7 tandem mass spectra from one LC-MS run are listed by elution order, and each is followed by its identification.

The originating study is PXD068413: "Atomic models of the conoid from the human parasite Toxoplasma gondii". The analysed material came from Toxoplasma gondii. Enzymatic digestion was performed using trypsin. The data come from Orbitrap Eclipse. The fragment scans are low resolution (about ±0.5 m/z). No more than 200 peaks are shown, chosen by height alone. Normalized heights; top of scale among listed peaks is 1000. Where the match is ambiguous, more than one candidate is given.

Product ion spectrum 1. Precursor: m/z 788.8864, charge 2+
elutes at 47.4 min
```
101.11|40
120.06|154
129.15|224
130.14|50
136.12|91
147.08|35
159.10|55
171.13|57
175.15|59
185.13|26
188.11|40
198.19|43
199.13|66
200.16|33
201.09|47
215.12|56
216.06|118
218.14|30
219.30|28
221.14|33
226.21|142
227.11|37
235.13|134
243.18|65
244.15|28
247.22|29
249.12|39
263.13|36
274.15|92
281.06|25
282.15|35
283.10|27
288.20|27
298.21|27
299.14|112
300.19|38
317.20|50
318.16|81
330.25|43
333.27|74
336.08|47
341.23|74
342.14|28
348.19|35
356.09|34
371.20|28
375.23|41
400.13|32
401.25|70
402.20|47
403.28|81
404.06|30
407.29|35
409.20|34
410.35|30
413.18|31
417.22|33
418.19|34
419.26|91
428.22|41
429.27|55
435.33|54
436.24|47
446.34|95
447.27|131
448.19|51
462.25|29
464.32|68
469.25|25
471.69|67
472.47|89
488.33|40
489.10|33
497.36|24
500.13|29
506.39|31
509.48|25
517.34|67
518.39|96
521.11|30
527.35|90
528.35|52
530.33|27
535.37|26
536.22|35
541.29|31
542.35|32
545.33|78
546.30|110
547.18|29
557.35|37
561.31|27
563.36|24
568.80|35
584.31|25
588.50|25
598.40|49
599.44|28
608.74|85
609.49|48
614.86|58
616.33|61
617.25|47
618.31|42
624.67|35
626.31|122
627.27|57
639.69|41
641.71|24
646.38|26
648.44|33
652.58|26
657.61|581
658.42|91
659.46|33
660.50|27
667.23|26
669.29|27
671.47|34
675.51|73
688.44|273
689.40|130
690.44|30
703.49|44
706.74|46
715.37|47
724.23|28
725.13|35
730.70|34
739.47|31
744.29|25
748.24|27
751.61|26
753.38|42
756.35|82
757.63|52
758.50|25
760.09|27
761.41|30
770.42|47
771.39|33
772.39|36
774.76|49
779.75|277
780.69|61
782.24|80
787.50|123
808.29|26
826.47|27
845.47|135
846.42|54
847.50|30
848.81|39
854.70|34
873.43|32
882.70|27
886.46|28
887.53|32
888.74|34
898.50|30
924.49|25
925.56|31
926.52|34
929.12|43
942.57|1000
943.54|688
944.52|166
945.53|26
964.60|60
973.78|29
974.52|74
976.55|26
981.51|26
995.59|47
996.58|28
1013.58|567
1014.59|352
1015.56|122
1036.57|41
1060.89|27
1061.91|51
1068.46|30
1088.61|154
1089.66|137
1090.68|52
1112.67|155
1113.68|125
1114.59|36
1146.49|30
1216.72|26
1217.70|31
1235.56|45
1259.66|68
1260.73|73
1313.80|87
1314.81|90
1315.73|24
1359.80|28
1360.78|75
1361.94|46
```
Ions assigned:
- 175.15: y1 +R
- 274.15: y2 +V
- 403.28: y3 +E
- 518.39: y4 +D
- 845.47: y7 +PTE
- 942.57: y8 +P
- 1013.58: y9 +A
- 1112.67: y10 +V
- 1259.66: y11 +F
- 1360.78: y12 +T
- 216.06: b2 +QS
- 317.20: b3 +T
- 464.32: b4 +F
- 563.36: b5 +V
- 924.49: y8-18
- 995.59: y9-18
- 198.19: b2-18
- 199.13: b2-17
- 299.14: b3-18
- 446.34: b4-18
- 447.27: b4-17
- 545.33: b5-18
- 546.30: b5-17
- 101.11: a1
- 535.37: a5
- 779.75: p-18(2+)
- 120.06: imm. F
- 448.19: b4-17+i
- 547.18: b5-17+i
- 846.42: y7+i
- 943.54: y8+i
- 1014.59: y9+i
- 1113.68: y10+i
- 1361.94: y12+i
Possible identities:
- QSTFVAPPTEDEVR selected as M+1 (very high, 99%)
Modifications: none
Elemental formula: C68H106N18O25
Monoisotopic mass: 1574.7577 Da
Share of listed intensity explained: 37%
Protein: Uncharacterized protein (TGME49_206710, S8F8M9)
Neutral mass: 1575.758 Da (M+1 peak)

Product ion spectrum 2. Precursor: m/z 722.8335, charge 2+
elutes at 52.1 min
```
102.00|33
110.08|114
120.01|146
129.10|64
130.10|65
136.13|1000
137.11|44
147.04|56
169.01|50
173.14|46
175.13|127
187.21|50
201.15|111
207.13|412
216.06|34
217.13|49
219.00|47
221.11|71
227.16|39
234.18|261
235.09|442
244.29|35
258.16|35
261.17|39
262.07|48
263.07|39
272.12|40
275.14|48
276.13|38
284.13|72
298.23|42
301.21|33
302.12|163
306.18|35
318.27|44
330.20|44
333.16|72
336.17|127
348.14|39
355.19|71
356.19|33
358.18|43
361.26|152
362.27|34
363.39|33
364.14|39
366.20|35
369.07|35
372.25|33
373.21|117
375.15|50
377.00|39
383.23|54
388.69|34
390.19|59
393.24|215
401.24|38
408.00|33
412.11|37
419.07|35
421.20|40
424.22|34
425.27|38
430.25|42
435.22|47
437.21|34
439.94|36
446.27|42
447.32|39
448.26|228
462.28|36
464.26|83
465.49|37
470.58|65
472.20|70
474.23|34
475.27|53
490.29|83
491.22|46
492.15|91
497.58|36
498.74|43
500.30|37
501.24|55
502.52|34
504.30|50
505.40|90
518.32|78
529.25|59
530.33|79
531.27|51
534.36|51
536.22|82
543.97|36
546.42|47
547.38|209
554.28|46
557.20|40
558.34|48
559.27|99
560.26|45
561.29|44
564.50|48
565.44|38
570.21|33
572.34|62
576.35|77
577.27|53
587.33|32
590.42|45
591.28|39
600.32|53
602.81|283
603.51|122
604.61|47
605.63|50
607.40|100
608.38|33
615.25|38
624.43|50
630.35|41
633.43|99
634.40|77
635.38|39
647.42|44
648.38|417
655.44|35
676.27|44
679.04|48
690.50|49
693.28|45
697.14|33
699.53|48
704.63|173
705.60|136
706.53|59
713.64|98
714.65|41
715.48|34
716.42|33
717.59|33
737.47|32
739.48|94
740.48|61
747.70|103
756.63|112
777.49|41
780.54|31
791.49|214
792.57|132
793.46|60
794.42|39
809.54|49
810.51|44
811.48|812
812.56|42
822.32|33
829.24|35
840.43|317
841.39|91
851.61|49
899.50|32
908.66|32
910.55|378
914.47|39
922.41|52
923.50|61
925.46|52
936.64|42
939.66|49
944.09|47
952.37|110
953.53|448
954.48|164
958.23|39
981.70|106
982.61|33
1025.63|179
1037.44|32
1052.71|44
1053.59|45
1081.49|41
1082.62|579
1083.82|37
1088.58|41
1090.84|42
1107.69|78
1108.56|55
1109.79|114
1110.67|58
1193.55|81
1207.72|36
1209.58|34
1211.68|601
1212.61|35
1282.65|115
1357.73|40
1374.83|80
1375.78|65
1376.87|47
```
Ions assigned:
- 333.16: y3 +GEK
- 448.26: y4 +N(+0.98)
- 576.35: y5 +Q
- 739.48: y6 +Y
- 840.43: y7 +T
- 953.53: y8 +L
- 1109.79: y10 +GV
- 173.14: b2 +DG
- 336.17: b3 +Y
- 393.24: b4 +G
- 492.15: b5 +V
- 559.27: y5-17
- 375.15: b4-18
- 474.23: b5-18
- 587.33: b6-18
- 464.26: a5
- 136.13: imm. Y
- 560.26: y5-17+i
- 841.39: y7+i
- 954.48: y8+i
- 1110.67: y10+i
Possible identities:
- DGYGVLTYQN(+0.98)GEK (very high, 98%)
Modifications: deamidation on N10
Elemental formula: C63H93N15O24
Monoisotopic mass: 1443.6518 Da
Share of listed intensity explained: 20%
Protein: Membrane occupation and recognition nexus protein MORN1 (MORN1, A0A125YJY8)
Neutral mass: 1443.652 Da

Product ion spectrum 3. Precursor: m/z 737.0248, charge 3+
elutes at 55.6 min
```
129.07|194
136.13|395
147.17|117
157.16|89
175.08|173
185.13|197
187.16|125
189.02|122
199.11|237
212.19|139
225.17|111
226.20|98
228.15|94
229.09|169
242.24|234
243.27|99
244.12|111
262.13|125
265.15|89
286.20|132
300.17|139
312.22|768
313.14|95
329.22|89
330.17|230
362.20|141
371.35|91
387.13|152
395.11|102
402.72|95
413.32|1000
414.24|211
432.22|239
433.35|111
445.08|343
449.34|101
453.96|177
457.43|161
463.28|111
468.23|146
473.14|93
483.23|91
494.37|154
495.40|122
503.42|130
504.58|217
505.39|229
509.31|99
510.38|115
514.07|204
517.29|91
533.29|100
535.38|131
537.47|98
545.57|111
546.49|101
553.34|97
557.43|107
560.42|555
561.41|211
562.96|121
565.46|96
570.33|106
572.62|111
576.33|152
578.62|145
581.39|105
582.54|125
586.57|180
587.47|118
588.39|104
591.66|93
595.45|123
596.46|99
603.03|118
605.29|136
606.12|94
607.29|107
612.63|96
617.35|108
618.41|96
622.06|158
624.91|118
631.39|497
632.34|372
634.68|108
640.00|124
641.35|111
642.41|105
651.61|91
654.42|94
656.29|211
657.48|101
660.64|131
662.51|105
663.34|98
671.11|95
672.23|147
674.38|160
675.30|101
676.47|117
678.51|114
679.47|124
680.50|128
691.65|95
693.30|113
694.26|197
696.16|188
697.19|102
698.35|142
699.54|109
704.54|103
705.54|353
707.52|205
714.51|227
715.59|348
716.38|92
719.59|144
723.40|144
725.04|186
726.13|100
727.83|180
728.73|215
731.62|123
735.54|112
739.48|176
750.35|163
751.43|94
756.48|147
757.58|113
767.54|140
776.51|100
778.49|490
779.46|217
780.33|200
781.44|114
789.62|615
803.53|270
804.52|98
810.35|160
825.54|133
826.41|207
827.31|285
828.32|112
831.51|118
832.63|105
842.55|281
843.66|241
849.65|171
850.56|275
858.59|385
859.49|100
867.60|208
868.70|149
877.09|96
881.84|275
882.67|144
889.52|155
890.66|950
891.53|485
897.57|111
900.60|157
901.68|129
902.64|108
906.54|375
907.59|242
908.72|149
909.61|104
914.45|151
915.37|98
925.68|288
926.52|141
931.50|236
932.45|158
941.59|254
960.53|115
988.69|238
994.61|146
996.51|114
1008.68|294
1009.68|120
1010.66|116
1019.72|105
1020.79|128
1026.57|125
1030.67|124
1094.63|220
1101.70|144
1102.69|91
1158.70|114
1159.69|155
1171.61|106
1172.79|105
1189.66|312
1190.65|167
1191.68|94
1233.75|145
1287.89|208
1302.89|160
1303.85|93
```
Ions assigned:
- 503.42: y5
- 560.42: y6 +G
- 631.39: y7 +A
- 778.49: y8 +M(+15.99)
- 906.54: y9 +Q
- 510.38: y10(2+) +L
- 262.13: b2 +C(+57.02)T
- 641.35: b5 +ELH
- 698.35: b6 +G
- 826.41: b7 +Q
- 1026.57: b9 +VT
- 1189.66: b10 +Y
- 595.45: b10(2+)
- 789.62: b13(2+) +LQM(+15.99)
- 136.13: imm. Y
- 561.41: y6+i
- 779.46: y8+i
- 907.59: y9+i
- 1190.65: b10+i
Possible identities:
- C(+57.02)TELHGQVTYLQM(+15.99)AGAGLSR selected as M+1 (very high, 99%)
Modifications: carbamidomethylation on C1 and oxidation on M13
Elemental formula: C92H150N28O31S2
Monoisotopic mass: 2207.0463 Da
Share of listed intensity explained: 15%
Protein: Uncharacterized protein (TGME49_244470, S8GFE9)
Neutral mass: 2208.053 Da (M+1 peak)

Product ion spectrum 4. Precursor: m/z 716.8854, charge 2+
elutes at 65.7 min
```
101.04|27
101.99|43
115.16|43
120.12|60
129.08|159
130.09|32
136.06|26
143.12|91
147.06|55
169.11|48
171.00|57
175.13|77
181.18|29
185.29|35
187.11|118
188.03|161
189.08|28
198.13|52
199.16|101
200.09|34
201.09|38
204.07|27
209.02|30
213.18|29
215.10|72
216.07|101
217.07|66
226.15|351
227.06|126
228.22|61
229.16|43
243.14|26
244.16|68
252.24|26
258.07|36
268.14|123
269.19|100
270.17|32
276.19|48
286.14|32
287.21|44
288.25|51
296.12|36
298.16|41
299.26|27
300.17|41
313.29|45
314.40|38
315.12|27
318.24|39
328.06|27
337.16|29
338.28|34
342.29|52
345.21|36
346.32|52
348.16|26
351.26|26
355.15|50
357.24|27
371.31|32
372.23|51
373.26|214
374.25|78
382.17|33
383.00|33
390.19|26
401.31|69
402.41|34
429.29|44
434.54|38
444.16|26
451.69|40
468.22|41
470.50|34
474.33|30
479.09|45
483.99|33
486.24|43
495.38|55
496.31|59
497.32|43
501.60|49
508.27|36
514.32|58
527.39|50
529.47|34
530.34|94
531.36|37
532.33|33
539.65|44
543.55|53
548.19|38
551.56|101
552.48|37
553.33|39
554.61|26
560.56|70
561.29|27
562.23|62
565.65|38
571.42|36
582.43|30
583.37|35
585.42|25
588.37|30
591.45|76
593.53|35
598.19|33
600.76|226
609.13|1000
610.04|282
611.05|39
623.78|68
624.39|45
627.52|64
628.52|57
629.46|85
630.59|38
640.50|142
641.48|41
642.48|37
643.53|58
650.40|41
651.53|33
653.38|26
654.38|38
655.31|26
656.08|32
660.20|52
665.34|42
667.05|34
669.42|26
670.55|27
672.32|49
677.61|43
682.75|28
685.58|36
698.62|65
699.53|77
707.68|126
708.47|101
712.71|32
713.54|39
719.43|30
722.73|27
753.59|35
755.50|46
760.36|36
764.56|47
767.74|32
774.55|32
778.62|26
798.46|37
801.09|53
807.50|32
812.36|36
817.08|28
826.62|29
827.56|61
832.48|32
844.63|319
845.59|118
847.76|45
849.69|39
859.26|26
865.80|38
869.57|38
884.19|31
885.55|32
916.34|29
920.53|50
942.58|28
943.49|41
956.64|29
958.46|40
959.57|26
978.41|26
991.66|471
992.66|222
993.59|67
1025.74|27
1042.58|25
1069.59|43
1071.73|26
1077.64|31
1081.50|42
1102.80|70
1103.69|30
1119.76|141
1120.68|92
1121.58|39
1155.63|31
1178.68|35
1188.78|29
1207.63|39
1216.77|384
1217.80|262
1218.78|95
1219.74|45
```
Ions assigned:
- 175.13: y1 +R
- 288.25: y2 +L
- 401.31: y3 +L
- 530.34: y4 +E
- 629.46: y5 +V
- 844.63: y7 +QS
- 991.66: y8 +F
- 1119.76: y9 +Q
- 1216.77: y10 +P
- 609.13: y10(2+)
- 216.07: b2 +NT
- 313.29: b3 +P
- 588.37: b5 +QF
- 551.56: y9-18(2+)
- 199.16: b2-17
- 571.42: b5-17
- 188.03: a2
- 707.68: p-18(2+)
- 120.12: imm. F
- 531.36: y4+i
- 630.59: y5+i
- 845.59: y7+i
- 992.66: y8+i
- 1120.68: y9+i
- 1217.80: y10+i
Possible identities:
- NTPQFQSVELLR selected as M+1 (very high, 99%)
Modifications: none
Elemental formula: C63H102N18O20
Monoisotopic mass: 1430.7518 Da
Share of listed intensity explained: 33%
Protein: Uncharacterized protein (TGME49_200460, S8F3X7)
Neutral mass: 1431.756 Da (M+1 peak)

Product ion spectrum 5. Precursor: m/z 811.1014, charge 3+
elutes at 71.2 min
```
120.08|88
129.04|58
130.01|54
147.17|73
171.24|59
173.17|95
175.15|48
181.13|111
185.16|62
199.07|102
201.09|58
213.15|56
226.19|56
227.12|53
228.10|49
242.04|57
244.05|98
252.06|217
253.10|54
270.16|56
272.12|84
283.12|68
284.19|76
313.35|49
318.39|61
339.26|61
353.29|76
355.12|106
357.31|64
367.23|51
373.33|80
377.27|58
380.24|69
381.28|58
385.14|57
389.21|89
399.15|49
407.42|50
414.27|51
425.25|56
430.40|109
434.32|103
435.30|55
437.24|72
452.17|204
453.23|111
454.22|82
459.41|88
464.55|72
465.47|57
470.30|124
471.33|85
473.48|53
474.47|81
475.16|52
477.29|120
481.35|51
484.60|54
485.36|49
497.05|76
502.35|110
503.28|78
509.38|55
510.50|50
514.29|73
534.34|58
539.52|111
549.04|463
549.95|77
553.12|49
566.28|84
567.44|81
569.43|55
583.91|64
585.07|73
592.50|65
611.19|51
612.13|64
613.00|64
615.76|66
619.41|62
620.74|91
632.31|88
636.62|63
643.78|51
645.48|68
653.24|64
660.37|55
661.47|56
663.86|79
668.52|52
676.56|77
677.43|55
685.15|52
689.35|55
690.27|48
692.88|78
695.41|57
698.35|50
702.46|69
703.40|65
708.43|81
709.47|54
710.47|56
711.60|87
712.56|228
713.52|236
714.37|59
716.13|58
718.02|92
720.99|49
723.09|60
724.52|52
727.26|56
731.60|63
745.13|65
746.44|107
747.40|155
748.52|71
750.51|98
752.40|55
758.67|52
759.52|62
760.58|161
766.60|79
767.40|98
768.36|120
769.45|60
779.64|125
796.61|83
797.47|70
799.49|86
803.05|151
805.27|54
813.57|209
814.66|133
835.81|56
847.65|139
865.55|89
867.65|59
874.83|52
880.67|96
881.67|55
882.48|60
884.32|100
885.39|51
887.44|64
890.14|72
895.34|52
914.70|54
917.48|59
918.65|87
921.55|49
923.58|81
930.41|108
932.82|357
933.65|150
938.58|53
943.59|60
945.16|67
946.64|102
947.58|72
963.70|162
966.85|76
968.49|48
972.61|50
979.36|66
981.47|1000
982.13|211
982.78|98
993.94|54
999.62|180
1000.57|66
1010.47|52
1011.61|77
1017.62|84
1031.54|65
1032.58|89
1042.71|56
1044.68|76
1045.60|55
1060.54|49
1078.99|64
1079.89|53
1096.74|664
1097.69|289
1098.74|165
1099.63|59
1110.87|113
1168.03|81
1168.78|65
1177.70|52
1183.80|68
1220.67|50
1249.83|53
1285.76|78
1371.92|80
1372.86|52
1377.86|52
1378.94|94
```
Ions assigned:
- 147.17: y1 +K
- 389.21: y4 +GGQ
- 502.35: y5 +L
- 712.56: y7 +PI
- 813.57: y8 +T
- 999.62: y10 +GE
- 1096.74: y11 +P
- 549.04: y11(2+)
- 1183.80: y12 +S
- 884.32: y18(2+)
- 932.82: y19(2+) +P
- 981.47: y20(2+) +P
- 470.30: b5
- 946.64: b10
- 173.17: a2
- 814.66: y8+i
- 947.58: b10+i
- 1000.57: y10+i
- 1097.69: y11+i
Possible identities:
- SLPTAPPPGQLSTSPGETPILGGQK selected as M+1 (high, 95%)
Modifications: none
Elemental formula: C107H176N28O36
Monoisotopic mass: 2429.2802 Da
Share of listed intensity explained: 25%
Protein: Uncharacterized protein (TGME49_307020, A0A125YMY2)
Neutral mass: 2430.282 Da (M+1 peak)

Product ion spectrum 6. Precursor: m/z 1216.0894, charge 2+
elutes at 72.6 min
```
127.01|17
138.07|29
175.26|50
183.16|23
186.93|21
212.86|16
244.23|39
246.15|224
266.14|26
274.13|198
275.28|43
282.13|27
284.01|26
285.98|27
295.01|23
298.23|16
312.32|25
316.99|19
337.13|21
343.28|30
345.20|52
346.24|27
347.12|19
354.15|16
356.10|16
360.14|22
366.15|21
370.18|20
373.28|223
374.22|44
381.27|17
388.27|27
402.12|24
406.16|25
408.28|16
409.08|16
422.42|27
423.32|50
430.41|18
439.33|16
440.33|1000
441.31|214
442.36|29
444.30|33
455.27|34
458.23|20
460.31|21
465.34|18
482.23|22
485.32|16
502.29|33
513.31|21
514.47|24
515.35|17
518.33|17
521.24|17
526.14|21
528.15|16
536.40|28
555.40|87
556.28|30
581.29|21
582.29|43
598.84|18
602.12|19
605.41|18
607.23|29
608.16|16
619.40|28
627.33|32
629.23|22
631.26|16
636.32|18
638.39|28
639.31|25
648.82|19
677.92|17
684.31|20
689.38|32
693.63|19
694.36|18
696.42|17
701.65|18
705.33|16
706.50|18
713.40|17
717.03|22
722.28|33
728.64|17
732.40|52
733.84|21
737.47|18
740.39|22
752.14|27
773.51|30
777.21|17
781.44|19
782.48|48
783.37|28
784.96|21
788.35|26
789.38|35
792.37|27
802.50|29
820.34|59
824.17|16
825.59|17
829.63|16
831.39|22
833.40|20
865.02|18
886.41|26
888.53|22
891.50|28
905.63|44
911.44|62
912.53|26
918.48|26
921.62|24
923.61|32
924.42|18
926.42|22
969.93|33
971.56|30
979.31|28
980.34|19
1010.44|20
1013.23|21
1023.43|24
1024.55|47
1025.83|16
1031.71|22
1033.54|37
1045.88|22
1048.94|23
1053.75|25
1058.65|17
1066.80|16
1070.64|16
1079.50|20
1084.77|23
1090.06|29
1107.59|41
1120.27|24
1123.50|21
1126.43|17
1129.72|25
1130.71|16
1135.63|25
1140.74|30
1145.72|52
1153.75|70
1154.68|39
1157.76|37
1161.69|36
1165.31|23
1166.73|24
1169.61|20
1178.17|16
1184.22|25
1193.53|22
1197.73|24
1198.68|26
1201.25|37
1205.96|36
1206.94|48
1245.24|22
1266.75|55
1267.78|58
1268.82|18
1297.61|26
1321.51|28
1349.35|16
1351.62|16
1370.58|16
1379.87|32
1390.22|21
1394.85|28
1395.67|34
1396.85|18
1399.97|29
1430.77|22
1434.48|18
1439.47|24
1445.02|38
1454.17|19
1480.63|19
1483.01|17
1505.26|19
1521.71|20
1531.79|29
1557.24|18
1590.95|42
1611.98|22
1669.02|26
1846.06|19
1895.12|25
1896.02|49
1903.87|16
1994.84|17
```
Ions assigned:
- 175.26: y1 +R
- 343.28: y3 +PA
- 440.33: y4 +P
- 555.40: y5 +D
- 782.48: y7 +QV
- 911.44: y8 +E
- 1024.55: y9 +L
- 1153.75: y10 +E
- 1266.75: y11 +L
- 1394.85: y12 +Q
- 274.13: b2 +C(+57.02)I
- 373.28: b3 +V
- 820.34: b8
- 423.32: y4-17
- 802.50: b8-18
- 345.20: a3
- 444.30: a4
- 792.37: a8
- 246.15: y2 or a2
- 374.22: b3+i
- 441.31: y4+i
- 556.28: y5+i
- 783.37: y7+i
- 912.53: y8+i
- 1154.68: y10+i
Possible identities:
- C(+57.02)IVVGGSM(+15.99)DTQLELEQVDPPAR selected as M+1 (very high, 99%)
Modifications: carbamidomethylation on C1 and oxidation on M8
Elemental formula: C101H168N28O37S2
Monoisotopic mass: 2429.1567 Da
Share of listed intensity explained: 40%
Protein: Myosin-B/C (O00936)
Neutral mass: 2430.164 Da (M+1 peak)

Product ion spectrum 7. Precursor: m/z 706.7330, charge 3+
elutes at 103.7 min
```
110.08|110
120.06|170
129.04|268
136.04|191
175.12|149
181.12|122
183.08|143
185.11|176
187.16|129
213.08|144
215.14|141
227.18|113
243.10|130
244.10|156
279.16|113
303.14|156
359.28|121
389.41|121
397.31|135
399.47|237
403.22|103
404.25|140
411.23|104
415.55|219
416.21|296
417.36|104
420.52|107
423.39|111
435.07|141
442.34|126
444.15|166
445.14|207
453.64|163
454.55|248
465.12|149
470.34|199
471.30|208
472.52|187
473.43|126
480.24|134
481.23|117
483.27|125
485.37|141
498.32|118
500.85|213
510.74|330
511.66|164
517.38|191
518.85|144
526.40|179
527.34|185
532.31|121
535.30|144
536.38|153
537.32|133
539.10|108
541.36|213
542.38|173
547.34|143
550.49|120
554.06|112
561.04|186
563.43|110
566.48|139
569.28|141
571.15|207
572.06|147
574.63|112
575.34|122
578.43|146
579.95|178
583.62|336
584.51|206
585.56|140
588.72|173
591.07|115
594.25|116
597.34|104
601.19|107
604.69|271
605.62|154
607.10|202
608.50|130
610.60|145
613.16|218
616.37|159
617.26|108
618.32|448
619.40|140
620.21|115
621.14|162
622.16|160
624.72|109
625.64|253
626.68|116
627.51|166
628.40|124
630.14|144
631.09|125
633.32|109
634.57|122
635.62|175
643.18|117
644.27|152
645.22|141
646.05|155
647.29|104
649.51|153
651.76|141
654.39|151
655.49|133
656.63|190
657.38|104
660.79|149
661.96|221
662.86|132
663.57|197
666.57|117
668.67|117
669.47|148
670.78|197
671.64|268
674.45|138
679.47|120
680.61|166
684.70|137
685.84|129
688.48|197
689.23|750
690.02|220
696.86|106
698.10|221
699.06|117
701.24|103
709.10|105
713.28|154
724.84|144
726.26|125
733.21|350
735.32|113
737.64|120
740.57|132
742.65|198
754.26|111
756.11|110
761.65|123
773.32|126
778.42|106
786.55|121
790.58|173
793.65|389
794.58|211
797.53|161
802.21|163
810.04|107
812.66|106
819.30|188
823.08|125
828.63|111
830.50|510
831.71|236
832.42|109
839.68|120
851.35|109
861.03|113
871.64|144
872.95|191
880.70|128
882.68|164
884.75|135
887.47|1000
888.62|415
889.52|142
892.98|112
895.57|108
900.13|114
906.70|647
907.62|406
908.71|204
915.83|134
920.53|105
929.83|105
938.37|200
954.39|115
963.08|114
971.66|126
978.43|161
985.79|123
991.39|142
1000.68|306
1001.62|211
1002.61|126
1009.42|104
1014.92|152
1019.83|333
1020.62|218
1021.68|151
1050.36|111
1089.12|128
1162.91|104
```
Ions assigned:
- 175.12: y1 +R
- 618.32: y6
- 733.21: y7 +N(+0.98)
- 830.50: y8 +P
- 887.47: y9 +G
- 1000.68: y10 +I
- 607.10: y12(2+) +IV
- 470.34: b5
- 583.62: b6 +I
- 680.61: b7 +P
- 793.65: b8 +L
- 906.70: b9 +L
- 1019.83: b10 +I
- 510.74: b10(2+)
- 619.40: y6+i
- 794.58: b8+i
- 888.62: y9+i
- 907.62: b9+i
- 1001.62: y10+i
Possible identities:
- IPSTAIPLLIVIGPN(+0.98)GEEAGR (very high, 98%)
Modifications: deamidation on N15
Elemental formula: C95H160N24O30
Monoisotopic mass: 2117.1732 Da
Share of listed intensity explained: 20%
Protein: PDI family protein (TGME49_225790, A0A125YFI4)
Neutral mass: 2117.177 Da